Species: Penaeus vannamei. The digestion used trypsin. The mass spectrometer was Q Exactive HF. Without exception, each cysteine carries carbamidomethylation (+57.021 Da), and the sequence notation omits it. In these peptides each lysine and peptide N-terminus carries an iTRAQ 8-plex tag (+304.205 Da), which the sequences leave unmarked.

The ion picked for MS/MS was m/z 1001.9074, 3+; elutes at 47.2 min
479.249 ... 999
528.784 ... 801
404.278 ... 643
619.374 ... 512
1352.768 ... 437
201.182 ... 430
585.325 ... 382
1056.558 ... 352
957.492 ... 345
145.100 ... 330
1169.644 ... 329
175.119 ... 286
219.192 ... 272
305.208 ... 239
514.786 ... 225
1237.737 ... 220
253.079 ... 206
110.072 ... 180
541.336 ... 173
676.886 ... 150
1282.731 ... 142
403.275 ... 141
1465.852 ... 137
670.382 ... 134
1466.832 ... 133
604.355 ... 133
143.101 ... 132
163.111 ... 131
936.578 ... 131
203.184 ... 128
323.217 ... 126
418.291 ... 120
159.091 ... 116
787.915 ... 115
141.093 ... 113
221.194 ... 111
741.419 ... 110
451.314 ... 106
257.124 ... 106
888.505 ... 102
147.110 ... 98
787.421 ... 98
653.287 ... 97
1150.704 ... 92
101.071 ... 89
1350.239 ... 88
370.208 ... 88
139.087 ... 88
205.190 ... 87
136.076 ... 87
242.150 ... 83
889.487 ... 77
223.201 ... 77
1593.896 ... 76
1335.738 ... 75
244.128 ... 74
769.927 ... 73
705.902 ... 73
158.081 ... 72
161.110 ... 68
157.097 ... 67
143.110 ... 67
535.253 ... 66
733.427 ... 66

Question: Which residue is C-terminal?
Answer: Residue: arginine (R).

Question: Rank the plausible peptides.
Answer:
* VHEATDVIIQQIN(deam)STISELKR | 99%

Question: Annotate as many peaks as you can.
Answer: imm. Q = 101.071 | imm. H = 110.072 | y1 = 175.119 | internal IQ = 242.150 | internal QQ = 257.124 | internal IQQ = 370.208 | b1 = 404.278 | b6^2+ = 479.249 | b7^2+ = 528.784 | b2 = 541.336 | b8^2+ = 585.325 | y8^2+ = 619.374 | b3 = 670.382 | y9^2+ = 676.886 | b10^2+ = 705.902 | y10^2+ = 733.427 | b4 = 741.419 | b11^2+ = 769.927 | y5 = 936.578 | b6 = 957.492 | b7 = 1056.558 | y7 = 1150.704 | b8 = 1169.644 | y8 = 1237.737 | b9 = 1282.731 | y9-NH3 = 1335.738 | y9 = 1352.768 | y10 = 1465.852 | y11 = 1593.896

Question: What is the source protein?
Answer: Reticulon-like protein (C7M84_004847, A0A3R7M9D9), residues 58 to 78.

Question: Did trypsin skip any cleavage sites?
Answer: 1 skipped, after K20.

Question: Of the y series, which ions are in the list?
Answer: y1, y5, y7, y8, y9, y10 and y11.